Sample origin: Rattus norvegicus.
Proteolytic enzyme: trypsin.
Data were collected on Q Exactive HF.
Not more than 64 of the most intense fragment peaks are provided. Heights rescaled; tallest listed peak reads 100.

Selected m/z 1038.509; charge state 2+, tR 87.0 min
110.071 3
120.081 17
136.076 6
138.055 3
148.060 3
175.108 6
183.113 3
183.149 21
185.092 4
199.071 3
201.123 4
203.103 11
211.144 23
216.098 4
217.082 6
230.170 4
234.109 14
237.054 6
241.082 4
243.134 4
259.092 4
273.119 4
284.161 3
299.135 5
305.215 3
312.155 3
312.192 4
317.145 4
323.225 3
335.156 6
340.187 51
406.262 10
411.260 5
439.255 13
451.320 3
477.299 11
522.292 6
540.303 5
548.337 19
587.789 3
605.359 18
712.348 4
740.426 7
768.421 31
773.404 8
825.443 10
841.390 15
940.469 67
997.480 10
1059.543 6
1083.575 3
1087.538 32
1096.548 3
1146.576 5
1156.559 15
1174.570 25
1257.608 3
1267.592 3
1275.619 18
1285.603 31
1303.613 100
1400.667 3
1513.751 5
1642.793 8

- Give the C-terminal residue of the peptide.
  It is asparagine (N).

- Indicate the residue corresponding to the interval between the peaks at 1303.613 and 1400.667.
  The match is proline (P): gap 97.054, residue mass 97.053.

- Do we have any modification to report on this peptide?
  The answer is yes: a TMTpro tag on the N-terminus.

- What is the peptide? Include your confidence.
  [+304.2071]-TAAGYGDFSEPLEVTTN
Certainty: 0.99
Alternative assignments: none

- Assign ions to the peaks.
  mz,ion
120.081,immonium F
136.076,immonium Y
175.108,internal-TT-CO
183.113,internal-VT-H2O
183.149,internal-PL-CO
185.092,internal-TT-H2O
201.123,internal-VT
203.103,internal-TT
211.144,internal-PL
216.098,y2-H2O+
217.082,y2-NH3+
234.109,y2+
243.134,internal-LE
305.215,tag ion
317.145,y3-H2O+
335.156,y3+
340.187,internal-EPL
406.262,b1+
439.255,internal-PLEV
477.299,b2+
540.303,internal-PLEVT
548.337,b3+
605.359,b4+
740.426,a5+
768.421,b5+
773.404,y7+
825.443,b6+
940.469,b7+
1059.543,a8+
1087.538,b8+
1146.576,a9+
1156.559,b9-H2O+
1174.570,b9+
1275.619,a10+
1285.603,b10-H2O+
1303.613,b10+
1400.667,b11+
1513.751,b12+
1642.793,b13+

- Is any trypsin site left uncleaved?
  Zero.

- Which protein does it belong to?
  receptor protein-tyrosine kinase (Epha4, D3ZZK3), residues 517 to 533.